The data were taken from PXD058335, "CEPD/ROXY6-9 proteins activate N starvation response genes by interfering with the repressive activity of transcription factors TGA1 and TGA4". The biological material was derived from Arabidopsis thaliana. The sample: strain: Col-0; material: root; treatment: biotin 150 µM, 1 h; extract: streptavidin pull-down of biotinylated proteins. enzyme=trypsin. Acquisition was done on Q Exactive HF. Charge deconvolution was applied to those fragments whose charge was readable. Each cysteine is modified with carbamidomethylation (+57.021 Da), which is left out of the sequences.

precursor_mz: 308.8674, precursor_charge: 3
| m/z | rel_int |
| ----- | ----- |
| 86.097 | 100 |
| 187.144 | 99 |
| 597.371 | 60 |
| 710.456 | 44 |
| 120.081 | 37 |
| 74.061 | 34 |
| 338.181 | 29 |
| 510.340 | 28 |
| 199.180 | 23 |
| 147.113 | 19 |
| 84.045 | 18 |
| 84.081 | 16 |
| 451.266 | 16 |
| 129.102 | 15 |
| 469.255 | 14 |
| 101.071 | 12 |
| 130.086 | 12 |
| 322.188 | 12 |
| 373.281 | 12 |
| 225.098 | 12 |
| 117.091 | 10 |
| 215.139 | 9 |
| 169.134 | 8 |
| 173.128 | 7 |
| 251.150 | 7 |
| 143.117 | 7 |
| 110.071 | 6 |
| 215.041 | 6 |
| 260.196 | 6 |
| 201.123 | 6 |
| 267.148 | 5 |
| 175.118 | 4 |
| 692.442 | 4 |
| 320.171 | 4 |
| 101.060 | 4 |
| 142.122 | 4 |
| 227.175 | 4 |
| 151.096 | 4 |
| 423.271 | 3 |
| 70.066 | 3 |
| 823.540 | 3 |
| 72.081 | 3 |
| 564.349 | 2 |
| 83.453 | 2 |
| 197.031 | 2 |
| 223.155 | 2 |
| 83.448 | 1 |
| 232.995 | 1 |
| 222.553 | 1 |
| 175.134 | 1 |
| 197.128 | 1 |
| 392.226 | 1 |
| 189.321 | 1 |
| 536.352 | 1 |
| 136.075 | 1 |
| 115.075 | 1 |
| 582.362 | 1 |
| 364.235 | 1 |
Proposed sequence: TLLSHLLK
Assignment confidence: 99%
Alternatives: none
Modified residues: none | Formula: C43H77N11O11 | Calculated mass: 923.5804 Da | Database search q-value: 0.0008 | Neutral mass: 923.580 Da | Order taken from the database: none
Assignments: 74.061: y1++, 84.081: Imm-K-NH3, 86.097: Imm-L/I, 110.071: Imm-H, 129.102: y1-H2O+, 130.086: y1-NH3+, 147.113: y1+, 173.128: int(LS-CO), 187.144: y3++, 197.128: b2-H2O+, 199.180: int(LL-CO), 201.123: int(LS), 215.139: b2+, 223.155: int(HL-CO), 225.098: int(SH), 227.175: int(LL), 251.150: int(HL), 260.196: y2+, 320.171: int(LSH-H2O), 338.181: int(LSH), 364.235: int(HLL), 373.281: y3+, 451.266: int(LLSH), 510.340: y4+, 597.371: y5+, 692.442: y6-H2O+, 710.456: y6+, 823.540: y7+